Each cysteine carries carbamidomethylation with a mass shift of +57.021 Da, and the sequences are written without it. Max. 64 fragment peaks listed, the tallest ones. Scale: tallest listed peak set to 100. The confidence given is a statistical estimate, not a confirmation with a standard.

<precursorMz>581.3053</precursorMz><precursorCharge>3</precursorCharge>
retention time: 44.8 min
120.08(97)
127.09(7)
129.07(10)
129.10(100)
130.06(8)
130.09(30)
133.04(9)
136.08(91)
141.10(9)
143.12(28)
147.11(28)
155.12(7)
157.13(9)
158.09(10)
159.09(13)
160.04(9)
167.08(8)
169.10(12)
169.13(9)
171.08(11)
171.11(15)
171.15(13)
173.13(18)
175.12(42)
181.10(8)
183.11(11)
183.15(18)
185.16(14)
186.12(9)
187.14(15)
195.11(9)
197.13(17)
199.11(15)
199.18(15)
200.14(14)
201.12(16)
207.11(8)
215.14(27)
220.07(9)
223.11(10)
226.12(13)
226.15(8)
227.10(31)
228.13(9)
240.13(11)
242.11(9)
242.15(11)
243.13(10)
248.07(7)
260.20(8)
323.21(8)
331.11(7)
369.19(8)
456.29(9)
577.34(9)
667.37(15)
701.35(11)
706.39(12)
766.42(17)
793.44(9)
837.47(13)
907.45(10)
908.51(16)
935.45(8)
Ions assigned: 175.12 y_1; 667.37 y_6; 837.47 y_8; 908.51 y_9; 248.07 b_2; 158.09 y_1-NH3; 331.11 b_3-H2O; 133.04 a_1; 220.07 a_2
Interpretation: CSTITSAIAAVNALHGR
Assignment confidence: 0.90
PTMs: only the fixed ones
Molecular formula: C72H124N24O24S
Monoisotopic mass: 1740.8941 Da
Precursor mass error: -0.0 ppm
Bonds covered: 5 of 16
Source protein: RNA-binding protein 39 (MGC81970, A0A1L8EMM7)
Organism: Xenopus laevis
Observed mass: 1740.894 Da
Stretches of unproven order: C1-S2, T3-I8, A10-V11, N12-G16

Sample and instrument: Species: Xenopus laevis. Peptides were generated by digestion with trypsin. The data come from Q Exactive.